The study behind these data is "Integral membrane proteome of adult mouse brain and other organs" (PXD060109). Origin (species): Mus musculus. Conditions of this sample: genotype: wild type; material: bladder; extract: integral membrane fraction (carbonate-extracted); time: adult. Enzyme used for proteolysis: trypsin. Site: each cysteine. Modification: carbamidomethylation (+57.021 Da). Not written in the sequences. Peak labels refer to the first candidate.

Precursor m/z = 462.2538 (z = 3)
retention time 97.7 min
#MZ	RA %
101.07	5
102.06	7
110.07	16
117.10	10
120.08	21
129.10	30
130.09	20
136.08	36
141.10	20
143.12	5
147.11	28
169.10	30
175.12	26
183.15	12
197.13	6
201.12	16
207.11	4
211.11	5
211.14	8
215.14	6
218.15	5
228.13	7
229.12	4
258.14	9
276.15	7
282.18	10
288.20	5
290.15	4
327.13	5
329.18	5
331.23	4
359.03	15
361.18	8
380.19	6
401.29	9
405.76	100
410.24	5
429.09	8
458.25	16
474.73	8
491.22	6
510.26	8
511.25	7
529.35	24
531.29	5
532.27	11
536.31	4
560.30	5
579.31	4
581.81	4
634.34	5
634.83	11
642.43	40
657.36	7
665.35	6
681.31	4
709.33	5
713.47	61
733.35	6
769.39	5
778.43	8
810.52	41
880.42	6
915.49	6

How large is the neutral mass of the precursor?
1383.740 Da, i.e. (m/z − 1.00728) × 3.

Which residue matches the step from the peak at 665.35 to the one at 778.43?
A gap of 113.08 fits leucine or isoleucine (L/I), residue mass 113.08.

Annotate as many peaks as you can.
101.07 = Q immonium; 102.06 = E immonium; 110.07 = H immonium; 120.08 = F immonium; 129.10 = y1-H2O; 130.09 = y1-NH3; 147.11 = y1; 211.11 = b2-NH3; 228.13 = b2; 258.14 = y2-H2O; 276.15 = y2; 380.19 = internal-LEH; 458.25 = y7(2+); 536.31 = y4; 579.31 = y9(2+); 634.34 = y10-H2O(2+); 634.83 = y10-NH3(2+); 665.35 = y5; 778.43 = y6; 915.49 = y7

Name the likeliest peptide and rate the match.
VQLEHLEFLEK (0.99)
Probably mixed in: IPALQILR [z=2] - 175.12 = y1; 211.14 = b2; 282.18 = b3; 288.20 = y2; 401.29 = y3; 529.35 = y4; 642.43 = y5; 713.47 = y6; 810.52 = y7